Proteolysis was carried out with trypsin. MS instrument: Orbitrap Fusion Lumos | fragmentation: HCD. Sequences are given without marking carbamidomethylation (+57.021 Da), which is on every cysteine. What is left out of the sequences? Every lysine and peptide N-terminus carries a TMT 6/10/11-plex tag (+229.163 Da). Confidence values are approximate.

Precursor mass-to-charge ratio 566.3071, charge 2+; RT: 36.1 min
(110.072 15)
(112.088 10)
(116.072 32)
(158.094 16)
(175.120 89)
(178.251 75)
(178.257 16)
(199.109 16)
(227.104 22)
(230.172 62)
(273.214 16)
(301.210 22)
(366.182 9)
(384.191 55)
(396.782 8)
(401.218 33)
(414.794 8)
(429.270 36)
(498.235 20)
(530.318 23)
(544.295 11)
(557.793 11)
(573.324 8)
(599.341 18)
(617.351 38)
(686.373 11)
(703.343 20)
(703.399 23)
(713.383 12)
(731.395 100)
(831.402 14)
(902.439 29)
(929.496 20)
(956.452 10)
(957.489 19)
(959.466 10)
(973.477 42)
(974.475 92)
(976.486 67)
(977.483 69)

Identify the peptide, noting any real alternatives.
{"AQTSNPER": "99%"}

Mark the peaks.
731.395 -> b5 | 175.120 -> y1 | 230.172 -> tag ion | 384.191 -> y3-NH3 | 617.351 -> b4 | 429.270 -> b2 | 401.218 -> y3 | 703.399 -> a5 | 530.318 -> b3 | 301.210 -> b1 | 227.104 -> internal PE | 703.343 -> y6 | 498.235 -> y4-NH3 | 929.496 -> a7 | 957.489 -> b7 | 599.341 -> b4-H2O | 199.109 -> internal PE-CO | 158.094 -> y1-NH3 | 273.214 -> a1 | 831.402 -> y7 | 713.383 -> b5-H2O | 557.793 -> precursor-NH3(2+) | 112.088 -> imm R-NH3

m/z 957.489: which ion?
The signal at m/z 957.489 is annotated b7: the first 7 residues (AQTSNPE), charge 1+.

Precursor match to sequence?
Compared with the calculated m/z (566.3014), the error amounts to +10.0 ppm.

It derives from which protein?
Rhodanese domain protein (Dhaf_1508, B8FP35), residues 105 to 112.